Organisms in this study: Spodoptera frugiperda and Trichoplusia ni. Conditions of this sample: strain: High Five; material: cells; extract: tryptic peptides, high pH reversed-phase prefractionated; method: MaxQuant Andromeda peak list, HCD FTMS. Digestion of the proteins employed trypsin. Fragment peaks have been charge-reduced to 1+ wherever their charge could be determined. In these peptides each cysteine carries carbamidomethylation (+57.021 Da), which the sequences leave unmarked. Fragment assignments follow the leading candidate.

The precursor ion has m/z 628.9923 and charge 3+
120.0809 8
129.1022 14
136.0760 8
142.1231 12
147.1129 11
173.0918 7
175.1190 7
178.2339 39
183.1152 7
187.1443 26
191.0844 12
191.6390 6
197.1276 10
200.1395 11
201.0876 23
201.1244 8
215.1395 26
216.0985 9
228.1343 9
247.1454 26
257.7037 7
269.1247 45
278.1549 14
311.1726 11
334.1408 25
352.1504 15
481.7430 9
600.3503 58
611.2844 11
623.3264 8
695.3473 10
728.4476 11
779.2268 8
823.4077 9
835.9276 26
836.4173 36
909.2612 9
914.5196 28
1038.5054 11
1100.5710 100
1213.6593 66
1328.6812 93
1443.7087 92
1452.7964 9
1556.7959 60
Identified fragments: 175.1190 = y1, 183.1152 = int(LS-18), 187.1443 = a2, 197.1276 = b2-18, 200.1395 = int(NL-28), 201.1244 = int(LS), 215.1395 = b2, 216.0985 = int(TN), 228.1343 = int(NL), 311.1726 = b3-18, 600.3503 = y5, 623.3264 = parent-17^3+, 728.4476 = y6, 835.9276 = y15^2+, 914.5196 = y8, 1100.5710 = y10, 1213.6593 = y11, 1328.6812 = y12, 1443.7087 = y13, 1556.7959 = y14
ID: LTNLDN(deam)LGEGEKPQLSR [strong, 95%]
Mods: deamidation on N6
Theoretical neutral mass: 1883.9589 Da
Error: -2.0 ppm
Intensity explained: 63%
Bond coverage: 10 of 16
Species: Trichoplusia ni